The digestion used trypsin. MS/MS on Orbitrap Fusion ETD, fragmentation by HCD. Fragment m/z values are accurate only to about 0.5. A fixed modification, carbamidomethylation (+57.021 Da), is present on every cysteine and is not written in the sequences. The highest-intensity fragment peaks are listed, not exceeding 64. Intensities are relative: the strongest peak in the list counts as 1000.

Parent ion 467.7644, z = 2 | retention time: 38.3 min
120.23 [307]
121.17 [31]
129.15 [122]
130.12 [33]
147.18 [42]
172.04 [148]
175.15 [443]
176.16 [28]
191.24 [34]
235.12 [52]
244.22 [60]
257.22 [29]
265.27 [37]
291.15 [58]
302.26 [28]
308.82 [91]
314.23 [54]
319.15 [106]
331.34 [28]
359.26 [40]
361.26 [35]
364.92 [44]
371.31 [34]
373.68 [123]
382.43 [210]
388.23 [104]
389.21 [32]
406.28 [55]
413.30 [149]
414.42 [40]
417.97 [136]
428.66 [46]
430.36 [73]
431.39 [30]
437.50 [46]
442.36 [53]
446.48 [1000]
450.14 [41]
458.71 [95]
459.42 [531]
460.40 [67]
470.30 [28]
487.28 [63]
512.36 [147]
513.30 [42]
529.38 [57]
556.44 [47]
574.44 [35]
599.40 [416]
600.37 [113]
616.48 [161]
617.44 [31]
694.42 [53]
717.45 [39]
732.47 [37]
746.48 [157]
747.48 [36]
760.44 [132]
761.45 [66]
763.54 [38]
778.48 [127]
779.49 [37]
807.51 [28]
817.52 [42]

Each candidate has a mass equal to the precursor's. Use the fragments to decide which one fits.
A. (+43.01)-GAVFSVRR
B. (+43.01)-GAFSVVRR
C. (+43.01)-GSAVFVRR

B.

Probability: 0.85
Peak annotations: imm(F) 120.23; b2 172.04; y1 175.15; a3 291.15; y5^2 308.82; y2-NH3 314.23; b3 319.15; y2 331.34; y6^2 382.43; b4-H2O 388.23; b4-H2O+i 389.21; b4 406.28; y3-NH3 413.30; y3-NH3+i 414.42; y7^2 417.97; y3 430.36; p-H2O^2 458.71; b5-H2O 487.28; y4-NH3 512.36; y4-NH3+i 513.30; y4 529.38; y5-NH3 599.40; y5-NH3+i 600.37; y5 616.48; y5+i 617.44; a7 732.47; y6-NH3 746.48; y6-NH3+i 747.48; b7 760.44; b7+i 761.45; y6 763.54; y7-NH3 817.52